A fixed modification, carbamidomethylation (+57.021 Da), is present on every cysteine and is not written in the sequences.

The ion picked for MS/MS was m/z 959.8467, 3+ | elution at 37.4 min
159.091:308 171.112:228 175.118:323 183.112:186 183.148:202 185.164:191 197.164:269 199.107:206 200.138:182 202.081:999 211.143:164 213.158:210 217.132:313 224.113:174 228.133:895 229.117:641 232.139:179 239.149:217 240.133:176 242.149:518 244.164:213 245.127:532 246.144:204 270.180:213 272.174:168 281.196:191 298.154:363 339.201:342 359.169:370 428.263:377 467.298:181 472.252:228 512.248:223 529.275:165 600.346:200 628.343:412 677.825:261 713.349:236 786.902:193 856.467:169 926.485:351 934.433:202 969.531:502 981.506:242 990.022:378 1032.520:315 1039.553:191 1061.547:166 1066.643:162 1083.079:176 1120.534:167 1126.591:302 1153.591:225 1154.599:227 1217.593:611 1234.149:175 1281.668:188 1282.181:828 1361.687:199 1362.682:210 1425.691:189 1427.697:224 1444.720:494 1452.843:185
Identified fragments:
246.144  y2 +QV
1452.843  y13
1282.181  y24 2+
428.263  b3 +KWI
1032.520  b9
1217.593  b11 +AN
677.825  b12 2+ +H
1425.691  b13 +A
713.349  b13 2+
228.133  y2-H2O
229.117  y2-NH3
969.531  y9-NH3
298.154  b2-NH3
1039.553  b10-CH4SO
1153.591  b11-CH4SO
1361.687  b13-CH4SO
270.180  internal LGV
339.201  internal PIQ
359.169  internal PFN
467.298  internal PIQK
472.252  internal PFNL
529.275  internal PFNLG
628.343  internal PFNLGV
159.091  immonium W
1154.599  b11-CH4SO isotope
1362.682  b13-CH4SO isotope
Possible peptides:
1. KWISM[Oxidation]GIEAANHAPIQKPFNLGVIQV | 90%
Mods: oxidation on M5 | Formula: C132H209N35O35S | Calculated mass: 2876.5371 Da | Error: -6.5 ppm | Cleavages seen: 7 of 25 | From protein: Propionyl-CoA carboxylase (Fjoh_2546, A5FGV0) | Position in protein: 517-542 | Protein's organism: Flavobacterium johnsoniae | Observed mass: 2876.518 Da

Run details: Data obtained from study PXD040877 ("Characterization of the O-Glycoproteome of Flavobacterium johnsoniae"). This sample is of Flavobacterium johnsoniae UW101 origin. Experimental condition: strain: UW101; material: soluble fraction; extract: SDS-PAGE gel bands, trypsin digest. Proteolytic enzyme: trypsin. The data come from Orbitrap Fusion Lumos.